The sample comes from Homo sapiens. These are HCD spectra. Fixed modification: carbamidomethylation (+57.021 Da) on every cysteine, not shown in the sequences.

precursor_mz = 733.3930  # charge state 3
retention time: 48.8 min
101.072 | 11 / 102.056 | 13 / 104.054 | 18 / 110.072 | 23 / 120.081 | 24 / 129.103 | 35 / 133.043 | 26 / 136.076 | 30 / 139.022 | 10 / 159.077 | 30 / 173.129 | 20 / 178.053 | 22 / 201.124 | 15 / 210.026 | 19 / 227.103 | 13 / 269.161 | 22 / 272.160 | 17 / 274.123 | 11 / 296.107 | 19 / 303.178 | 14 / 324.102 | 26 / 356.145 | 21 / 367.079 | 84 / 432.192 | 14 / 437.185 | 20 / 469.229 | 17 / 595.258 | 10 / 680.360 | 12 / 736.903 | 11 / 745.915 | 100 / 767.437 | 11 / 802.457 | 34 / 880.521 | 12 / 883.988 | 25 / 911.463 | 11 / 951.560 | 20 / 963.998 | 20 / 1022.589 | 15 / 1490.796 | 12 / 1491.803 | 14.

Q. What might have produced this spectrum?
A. TGLCYLPEELAALQKLEHL (0.99)

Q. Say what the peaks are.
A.
269.161,y2
767.437,y6
880.521,y7
951.560,y8
1022.589,y9
1490.796,y13
745.915,y13^2+
802.457,y14^2+
883.988,y15^2+
963.998,y16^2+
159.077,b2
272.160,b3
432.192,b4
595.258,b5
736.903,y13-H2O^2+
227.103,internal PE
274.123,internal LC
296.107,internal CY-CO
324.102,internal CY
356.145,internal PEE
437.185,internal LCY
469.229,internal LPEE
101.072,imm(Q)
102.056,imm(E)
110.072,imm(H)
133.043,imm(C(cam))
136.076,imm(Y)
1491.803,y13 isotope